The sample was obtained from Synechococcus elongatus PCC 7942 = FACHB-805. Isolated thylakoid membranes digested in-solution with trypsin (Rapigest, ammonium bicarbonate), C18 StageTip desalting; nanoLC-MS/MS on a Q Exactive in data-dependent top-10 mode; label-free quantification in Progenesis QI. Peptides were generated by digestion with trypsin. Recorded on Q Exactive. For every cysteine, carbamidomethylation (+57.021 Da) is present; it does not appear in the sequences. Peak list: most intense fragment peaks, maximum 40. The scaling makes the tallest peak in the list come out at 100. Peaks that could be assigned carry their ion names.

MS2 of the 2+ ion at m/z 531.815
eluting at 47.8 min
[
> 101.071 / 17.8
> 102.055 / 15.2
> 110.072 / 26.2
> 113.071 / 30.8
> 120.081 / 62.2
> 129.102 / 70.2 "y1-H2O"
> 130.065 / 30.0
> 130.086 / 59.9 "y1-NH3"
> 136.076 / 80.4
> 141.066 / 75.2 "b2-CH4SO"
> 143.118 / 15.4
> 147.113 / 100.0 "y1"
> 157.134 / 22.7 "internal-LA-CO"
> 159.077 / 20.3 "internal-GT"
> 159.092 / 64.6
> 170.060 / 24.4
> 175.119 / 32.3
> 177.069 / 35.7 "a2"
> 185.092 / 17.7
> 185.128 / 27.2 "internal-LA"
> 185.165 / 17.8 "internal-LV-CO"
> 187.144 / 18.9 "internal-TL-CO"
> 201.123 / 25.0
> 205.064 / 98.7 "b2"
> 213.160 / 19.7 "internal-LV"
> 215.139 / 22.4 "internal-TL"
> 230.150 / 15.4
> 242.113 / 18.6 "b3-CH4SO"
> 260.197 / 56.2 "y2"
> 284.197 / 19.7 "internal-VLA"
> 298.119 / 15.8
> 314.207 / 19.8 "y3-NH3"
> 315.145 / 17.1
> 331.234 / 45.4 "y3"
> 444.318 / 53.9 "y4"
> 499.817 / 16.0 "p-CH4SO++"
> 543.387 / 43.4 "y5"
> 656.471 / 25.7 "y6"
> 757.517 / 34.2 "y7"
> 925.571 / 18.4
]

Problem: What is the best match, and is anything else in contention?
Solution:
* M[Oxidation]GTTLVLALK, almost certain

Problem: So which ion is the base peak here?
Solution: The signal at m/z 147.113 is annotated y1: the last residue (K), charge 1+.

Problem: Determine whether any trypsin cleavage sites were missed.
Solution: Missed cleavages: none.

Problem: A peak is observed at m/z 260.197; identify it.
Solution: m/z 260.197 is assigned as y2, that is, the last 2 residues (LK), charge 1+.

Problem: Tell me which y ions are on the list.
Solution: y1, y2, y3, y4, y5, y6 and y7.